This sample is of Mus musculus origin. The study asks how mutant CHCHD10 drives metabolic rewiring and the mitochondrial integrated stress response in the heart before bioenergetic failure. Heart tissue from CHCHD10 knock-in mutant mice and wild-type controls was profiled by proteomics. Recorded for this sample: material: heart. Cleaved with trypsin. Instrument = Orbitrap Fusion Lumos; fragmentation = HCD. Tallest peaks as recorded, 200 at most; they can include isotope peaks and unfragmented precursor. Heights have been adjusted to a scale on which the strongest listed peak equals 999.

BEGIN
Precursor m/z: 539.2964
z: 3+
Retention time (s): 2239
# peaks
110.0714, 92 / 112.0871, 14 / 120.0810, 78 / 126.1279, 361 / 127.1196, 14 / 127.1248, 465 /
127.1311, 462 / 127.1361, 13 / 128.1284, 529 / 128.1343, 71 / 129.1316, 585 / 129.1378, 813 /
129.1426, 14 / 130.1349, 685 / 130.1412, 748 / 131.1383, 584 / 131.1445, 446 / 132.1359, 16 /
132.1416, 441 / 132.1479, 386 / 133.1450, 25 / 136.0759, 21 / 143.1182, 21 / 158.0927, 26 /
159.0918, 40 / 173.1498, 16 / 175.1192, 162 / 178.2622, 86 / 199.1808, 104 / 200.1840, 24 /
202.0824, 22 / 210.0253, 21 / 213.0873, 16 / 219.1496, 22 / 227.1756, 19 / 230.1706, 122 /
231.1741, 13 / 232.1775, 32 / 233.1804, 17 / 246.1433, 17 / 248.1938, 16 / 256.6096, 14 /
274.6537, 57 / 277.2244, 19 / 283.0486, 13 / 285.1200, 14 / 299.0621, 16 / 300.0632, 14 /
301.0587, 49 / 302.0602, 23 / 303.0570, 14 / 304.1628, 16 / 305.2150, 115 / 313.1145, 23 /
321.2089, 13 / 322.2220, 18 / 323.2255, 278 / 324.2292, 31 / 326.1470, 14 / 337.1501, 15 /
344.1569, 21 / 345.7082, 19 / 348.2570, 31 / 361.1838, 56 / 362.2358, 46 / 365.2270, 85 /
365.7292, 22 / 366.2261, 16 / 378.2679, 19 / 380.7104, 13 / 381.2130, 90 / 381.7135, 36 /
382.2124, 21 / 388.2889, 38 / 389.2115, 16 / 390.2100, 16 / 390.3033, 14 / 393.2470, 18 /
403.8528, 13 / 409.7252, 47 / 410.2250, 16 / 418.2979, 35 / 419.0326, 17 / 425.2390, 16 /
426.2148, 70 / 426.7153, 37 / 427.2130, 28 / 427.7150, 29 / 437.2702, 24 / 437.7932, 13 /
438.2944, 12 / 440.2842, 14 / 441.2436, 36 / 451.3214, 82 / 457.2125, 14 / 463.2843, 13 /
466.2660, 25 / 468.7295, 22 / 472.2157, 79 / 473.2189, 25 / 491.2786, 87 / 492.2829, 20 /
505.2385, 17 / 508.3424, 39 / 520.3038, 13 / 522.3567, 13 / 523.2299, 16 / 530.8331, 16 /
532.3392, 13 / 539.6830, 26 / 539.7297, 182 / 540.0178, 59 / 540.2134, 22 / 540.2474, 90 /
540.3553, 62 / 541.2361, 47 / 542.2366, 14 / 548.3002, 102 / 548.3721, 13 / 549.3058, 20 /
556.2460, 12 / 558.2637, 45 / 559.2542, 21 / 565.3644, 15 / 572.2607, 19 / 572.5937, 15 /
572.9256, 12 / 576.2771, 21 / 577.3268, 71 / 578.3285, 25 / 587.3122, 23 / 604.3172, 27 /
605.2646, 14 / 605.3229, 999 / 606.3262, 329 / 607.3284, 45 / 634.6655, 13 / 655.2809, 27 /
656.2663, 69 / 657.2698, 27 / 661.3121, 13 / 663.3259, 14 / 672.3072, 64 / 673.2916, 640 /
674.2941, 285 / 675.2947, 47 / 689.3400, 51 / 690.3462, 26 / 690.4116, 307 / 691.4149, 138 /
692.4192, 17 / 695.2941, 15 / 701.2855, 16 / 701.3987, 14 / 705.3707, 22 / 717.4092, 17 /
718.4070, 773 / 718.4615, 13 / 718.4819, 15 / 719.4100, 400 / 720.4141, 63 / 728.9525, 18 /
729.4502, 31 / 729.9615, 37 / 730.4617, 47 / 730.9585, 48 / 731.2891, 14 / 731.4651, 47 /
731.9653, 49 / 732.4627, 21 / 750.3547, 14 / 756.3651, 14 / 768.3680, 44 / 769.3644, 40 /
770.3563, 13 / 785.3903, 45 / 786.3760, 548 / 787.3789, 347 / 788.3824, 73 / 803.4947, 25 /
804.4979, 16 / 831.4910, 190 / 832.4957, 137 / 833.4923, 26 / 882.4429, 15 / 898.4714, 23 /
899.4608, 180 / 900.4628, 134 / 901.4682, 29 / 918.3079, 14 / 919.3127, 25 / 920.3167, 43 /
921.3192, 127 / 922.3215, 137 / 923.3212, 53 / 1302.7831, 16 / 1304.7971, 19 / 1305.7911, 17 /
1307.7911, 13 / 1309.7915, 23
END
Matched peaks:
- 605.3229: b4
- 129.1378: tag reporter
- 718.4070: b5
- 130.1412: tag reporter
- 130.1349: tag reporter
- 129.1316: tag reporter
- 131.1383: tag reporter
- 128.1284: tag reporter
- 127.1248: tag reporter
- 127.1311: tag reporter
- 131.1445: tag reporter
- 132.1416: tag reporter
- 719.4100: b5 isotope
- 132.1479: tag reporter
- 126.1279: tag reporter
- 606.3262: b4 isotope
- 690.4116: a5
- 831.4910: b6
- 175.1192: y1
- 691.4149: a5 isotope
- 832.4957: b6 isotope
- 305.2150: tag ion
- 548.3002: b3
- 491.2786: b2
- 472.2157: y4-NH3
- 577.3268: a4
- 128.1343: tag reporter
- 672.3072: y6
- 720.4141: b5 2nd isotope
- 361.1838: y3
- 541.2361: y5-NH3
- 362.2358: b1
- 607.3284: b4 2nd isotope
- 558.2637: y5
- 785.3903: y7
- 768.3680: y7-NH3
- 769.3644: y7-NH3 isotope
- 655.2809: y6-NH3
- 158.0927: y1-NH3
- 833.4923: b6 2nd isotope
- 578.3285: a4 isotope
- 473.2189: y4-NH3 isotope
- 803.4947: a6
- 133.1450: tag reporter
- 898.4714: y8
- 587.3122: b4-H2O
- 344.1569: y3-NH3
- 492.2829: b2 isotope
- 549.3058: b3 isotope
- 692.4192: a5 2nd isotope
- 304.1628: y2
- 804.4979: a6 isotope
- 132.1359: tag reporter
- 542.2366: y5-NH3 isotope
- 127.1196: tag reporter
- 129.1426: tag reporter
- 112.0871: immonium R-NH3
- 463.2843: a2
- 127.1361: tag reporter
- 520.3038: a3
Assignment: (+304.21)-GEGGILINS(-18.01)QGER
Match confidence: high
Share of listed intensity explained: 63%
Species: Mus musculus
Stretches of unproven order: S9-Q10